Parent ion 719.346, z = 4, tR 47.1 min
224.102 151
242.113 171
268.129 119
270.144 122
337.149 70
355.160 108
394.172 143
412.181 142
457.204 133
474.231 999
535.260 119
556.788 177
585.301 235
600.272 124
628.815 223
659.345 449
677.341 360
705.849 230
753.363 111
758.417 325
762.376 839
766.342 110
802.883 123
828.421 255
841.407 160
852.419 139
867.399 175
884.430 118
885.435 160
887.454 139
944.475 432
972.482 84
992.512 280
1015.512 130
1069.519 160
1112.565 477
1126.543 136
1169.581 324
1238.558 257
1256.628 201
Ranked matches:
- GEQGPP[Oxidation]GPP[Oxidation]GFQGLP[Oxidation]GPSGPAGEVGKP[Oxidation]GER (unlikely)
Observed mass: 2873.355 Da
Interpreted peaks:
224.102 151 GPS-H2O internal
242.113 171 GPS internal
268.129 119 GPP[Oxidation] internal
270.144 122 unassigned
337.149 70 unassigned
355.160 108 P[Oxidation]GPS internal
394.172 143 unassigned
412.181 142 EQGP internal
457.204 133 y4-NH3
474.231 999 y4
535.260 119 unassigned
556.788 177 y11²⁺
585.301 235 y12²⁺
600.272 124 unassigned
628.815 223 y13²⁺
659.345 449 y6
677.341 360 y14²⁺
705.849 230 y15²⁺
753.363 111 y16-H2O²⁺
758.417 325 y7
762.376 839 y16²⁺
766.342 110 unassigned
802.883 123 unassigned
828.421 255 unassigned
841.407 160 unassigned
852.419 139 unassigned
867.399 175 unassigned
884.430 118 unassigned
885.435 160 unassigned
887.454 139 y8
944.475 432 y9
972.482 84 unassigned
992.512 280 unassigned
1015.512 130 y10
1069.519 160 unassigned
1112.565 477 y11
1126.543 136 unassigned
1169.581 324 y12
1238.558 257 b13
1256.628 201 y13

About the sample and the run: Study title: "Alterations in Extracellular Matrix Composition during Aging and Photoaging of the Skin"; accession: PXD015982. Taxon: Homo sapiens. The sample: material: skin, inner arm (sun-protected); extract: insoluble ECM fraction (CNBr digest). The digest was prepared with trypsin. Instrument of acquisition: LTQ Orbitrap Velos.